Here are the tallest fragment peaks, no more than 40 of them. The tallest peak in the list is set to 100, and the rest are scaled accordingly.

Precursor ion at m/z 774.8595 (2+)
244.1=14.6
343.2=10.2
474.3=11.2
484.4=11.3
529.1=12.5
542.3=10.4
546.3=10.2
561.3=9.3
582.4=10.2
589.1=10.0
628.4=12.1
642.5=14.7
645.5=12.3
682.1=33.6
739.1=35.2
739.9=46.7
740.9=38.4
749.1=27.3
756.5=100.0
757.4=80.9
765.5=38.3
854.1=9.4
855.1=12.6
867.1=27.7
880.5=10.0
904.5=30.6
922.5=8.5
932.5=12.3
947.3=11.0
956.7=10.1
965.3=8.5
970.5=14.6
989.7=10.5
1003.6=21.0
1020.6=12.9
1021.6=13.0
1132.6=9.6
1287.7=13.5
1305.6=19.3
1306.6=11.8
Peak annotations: y(2) (244.1), y(3) (343.2), y(4) (474.3), b(5) (546.3), y(5) (561.3), p-H2O 2+ (765.5), y(8) (904.5), b(9)-H2O (970.5), y(9) (1003.6), y(10) (1132.6), b(12) (1305.6), b(12) isotope (1306.6)
Proposed peptide: EASEEVDDLSMVPK [99%]
Formula: C64H105N15O27S; Calculated monoisotopic mass: 1547.7025 Da; Mass error: +1.3 ppm; Cleavages seen: 7 of 13; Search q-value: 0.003; Protein: Transcription regulatory protein SNF2 (SNF2, P22082); Residues: 714-727; Residues whose order the peaks leave open: E1-E4, D7-L9, P13-K14

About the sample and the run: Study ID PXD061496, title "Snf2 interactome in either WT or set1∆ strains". The sample was prepared from Saccharomyces cerevisiae. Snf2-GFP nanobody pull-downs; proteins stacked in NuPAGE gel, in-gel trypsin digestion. Sample conditions: material: Snf2-GFP affinity purification; extract: GFP nanobody pull-down, in-gel trypsin digest. The protein sample was treated with trypsin for digestion. What were the spectra measured on? Orbitrap Fusion. MS2 resolution: low (0.5 m/z tolerance).